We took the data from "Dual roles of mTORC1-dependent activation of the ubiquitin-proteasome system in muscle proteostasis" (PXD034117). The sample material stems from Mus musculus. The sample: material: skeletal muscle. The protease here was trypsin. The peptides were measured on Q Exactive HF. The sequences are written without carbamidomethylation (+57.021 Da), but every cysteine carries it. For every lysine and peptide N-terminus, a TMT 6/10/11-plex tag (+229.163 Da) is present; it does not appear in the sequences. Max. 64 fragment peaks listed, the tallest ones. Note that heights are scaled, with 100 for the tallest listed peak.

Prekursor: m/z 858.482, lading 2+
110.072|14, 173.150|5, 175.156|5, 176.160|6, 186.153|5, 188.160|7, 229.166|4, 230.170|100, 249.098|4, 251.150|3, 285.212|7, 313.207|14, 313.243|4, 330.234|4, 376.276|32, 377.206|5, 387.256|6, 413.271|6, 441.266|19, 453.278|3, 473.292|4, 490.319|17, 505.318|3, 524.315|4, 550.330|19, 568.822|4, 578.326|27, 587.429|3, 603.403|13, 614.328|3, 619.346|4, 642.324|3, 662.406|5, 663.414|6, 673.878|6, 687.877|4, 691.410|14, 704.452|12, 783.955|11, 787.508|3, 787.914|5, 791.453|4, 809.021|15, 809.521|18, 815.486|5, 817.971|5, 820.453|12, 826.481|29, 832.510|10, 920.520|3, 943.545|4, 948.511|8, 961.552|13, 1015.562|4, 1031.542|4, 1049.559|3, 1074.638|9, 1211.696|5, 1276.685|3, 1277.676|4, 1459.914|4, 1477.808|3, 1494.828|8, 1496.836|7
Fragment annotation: cleaved tag at 230.170, y1 at 376.276, precursor-CH4SO 2+ at 826.481, b3-CH4SO at 578.326, b2-CH4SO at 441.266, y2 at 490.319, b4-CH4SO at 691.410, imm. H at 110.072, y3 at 603.403, y6 at 961.552, b5-CH4SO at 820.453, y4 at 704.452, y5 at 832.510, y7 at 1074.638, b6-CH4SO at 948.511, y8 at 1211.696, b1 at 377.206, y5-NH3 at 815.486, y2-NH3 at 473.292, y6-H2O at 943.545, b9-CH4SO at 1276.685, b3 at 642.324, b7-CH4SO at 1049.559, a3 at 614.328
Proposed peptide: M(+15.99)QHLEQTLNK
Est. probability: 99%
PTMs: oxidation on M1; Formula: C68[13C]8H128N18[15N]2O22S; Explained intensity: 60%; Bond coverage: 9 of 9; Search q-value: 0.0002